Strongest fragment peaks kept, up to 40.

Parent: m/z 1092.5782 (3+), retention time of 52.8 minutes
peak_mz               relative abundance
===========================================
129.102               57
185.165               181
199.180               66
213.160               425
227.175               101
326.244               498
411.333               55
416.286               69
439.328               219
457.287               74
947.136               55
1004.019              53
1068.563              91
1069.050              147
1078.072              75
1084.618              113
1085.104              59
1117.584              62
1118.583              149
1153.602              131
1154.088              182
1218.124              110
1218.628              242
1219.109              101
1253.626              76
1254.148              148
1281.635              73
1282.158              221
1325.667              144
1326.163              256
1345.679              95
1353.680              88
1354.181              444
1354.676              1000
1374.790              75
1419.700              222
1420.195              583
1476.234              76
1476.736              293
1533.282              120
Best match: VIILMGSGAEAVEETVEAMMTRENAKVGVLK
Reliability: 60%
Peak annotations: 416.286 = y4; 1117.584 = y20(2+); 1353.680 = y26(2+); 213.160 = b2 +VI; 326.244 = b3 +I; 439.328 = b4 +L; 129.102 = y1-H2O; 185.165 = a2; 411.333 = a4

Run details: organism=Akkermansia muciniphila ATCC BAA-835. Proteolytic enzyme: trypsin. The mass spectrometer used was Orbitrap Exploris 480, with HCD as the fragmentation method.